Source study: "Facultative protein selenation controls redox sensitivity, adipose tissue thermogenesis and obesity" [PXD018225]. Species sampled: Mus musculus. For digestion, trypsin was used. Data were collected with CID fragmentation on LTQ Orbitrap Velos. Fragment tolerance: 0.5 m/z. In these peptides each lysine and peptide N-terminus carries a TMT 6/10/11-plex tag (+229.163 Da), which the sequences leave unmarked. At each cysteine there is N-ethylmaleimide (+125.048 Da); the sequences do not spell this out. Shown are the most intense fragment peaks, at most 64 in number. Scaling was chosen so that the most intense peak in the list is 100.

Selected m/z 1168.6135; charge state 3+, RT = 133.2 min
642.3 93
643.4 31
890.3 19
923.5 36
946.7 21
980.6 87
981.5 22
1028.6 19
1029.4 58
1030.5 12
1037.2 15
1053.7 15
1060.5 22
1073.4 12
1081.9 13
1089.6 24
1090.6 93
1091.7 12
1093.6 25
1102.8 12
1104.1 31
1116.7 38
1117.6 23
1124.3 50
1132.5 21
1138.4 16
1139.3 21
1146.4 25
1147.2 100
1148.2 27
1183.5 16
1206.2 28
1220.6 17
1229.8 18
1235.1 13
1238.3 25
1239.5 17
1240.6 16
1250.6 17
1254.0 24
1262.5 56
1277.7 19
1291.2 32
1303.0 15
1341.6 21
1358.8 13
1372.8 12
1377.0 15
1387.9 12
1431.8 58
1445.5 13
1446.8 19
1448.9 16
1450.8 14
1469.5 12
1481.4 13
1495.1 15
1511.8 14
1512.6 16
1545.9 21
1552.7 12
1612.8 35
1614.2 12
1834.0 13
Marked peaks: 642.3: y5, 643.4: y5 isotope, 923.5: y8, 946.7: y18++, 980.6: y9, 981.5: y9 isotope, 1029.4: b6, 1030.5: b6 isotope, 1053.7: y20++, 1093.6: y10, 1104.1: b18++, 1132.5: b19++, 1146.4: y22++, 1206.2: b20++, 1238.3: y24++, 1262.5: b21++, 1291.2: b22++, 1341.6: b9, 1431.8: b25++, 1511.8: b11, 1612.8: b12
Peptide call: FPNYMFPSQGITPQGQIAGFIGPAIPQNQR
Reliability: 0.90
PTMs: only the fixed ones; Elemental formula: C158[13C]4H244N41[15N]O43S; Explained intensity: 45%; Bond coverage: 12 of 29; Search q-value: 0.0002; Source protein: Inactive tyrosine-protein kinase transmembrane receptor ROR1 (Ror1, Q9Z139); Location: 786-815; Residues whose order the peaks leave open: F1-F6, P7-S8, P13-A18, P23-I25, P26-R30